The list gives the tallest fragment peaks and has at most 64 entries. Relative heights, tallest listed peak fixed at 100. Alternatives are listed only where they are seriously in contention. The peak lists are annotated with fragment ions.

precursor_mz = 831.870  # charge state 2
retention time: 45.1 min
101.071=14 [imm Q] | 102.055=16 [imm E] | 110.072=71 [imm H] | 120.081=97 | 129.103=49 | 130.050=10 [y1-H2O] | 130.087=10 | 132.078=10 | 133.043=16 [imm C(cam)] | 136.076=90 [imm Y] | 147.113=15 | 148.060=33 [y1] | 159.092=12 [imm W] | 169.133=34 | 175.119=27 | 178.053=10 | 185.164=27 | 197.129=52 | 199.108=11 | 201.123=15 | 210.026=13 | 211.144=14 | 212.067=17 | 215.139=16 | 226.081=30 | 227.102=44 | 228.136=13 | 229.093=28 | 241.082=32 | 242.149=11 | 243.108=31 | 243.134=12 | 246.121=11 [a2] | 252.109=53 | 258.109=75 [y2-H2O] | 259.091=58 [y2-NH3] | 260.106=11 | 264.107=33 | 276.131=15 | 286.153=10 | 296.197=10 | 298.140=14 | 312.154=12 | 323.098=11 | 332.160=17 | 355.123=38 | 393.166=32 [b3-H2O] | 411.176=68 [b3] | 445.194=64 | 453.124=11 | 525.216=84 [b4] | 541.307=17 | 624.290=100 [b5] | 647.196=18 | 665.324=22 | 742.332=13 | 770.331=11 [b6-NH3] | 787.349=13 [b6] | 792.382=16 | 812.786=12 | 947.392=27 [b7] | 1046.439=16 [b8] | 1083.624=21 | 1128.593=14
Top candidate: SWHNVYC(+57.02)VINNQE
Confidence: confident
Modifications: carbamidomethylation on C7
Elemental formula: C72H103N21O23S
Theoretical neutral mass: 1661.7256 Da
Share of listed intensity explained: 42%
Source protein: Spectrin beta chain, non-erythrocytic 1 (Sptbn1, Q62261)
Species: Mus musculus

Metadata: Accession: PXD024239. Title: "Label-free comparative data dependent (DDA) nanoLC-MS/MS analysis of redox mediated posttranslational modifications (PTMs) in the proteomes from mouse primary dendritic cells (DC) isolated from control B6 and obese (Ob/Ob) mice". The analysed material came from Mus musculus. Peptides were generated by digestion with trypsin. These spectra were measured on Q Exactive HF.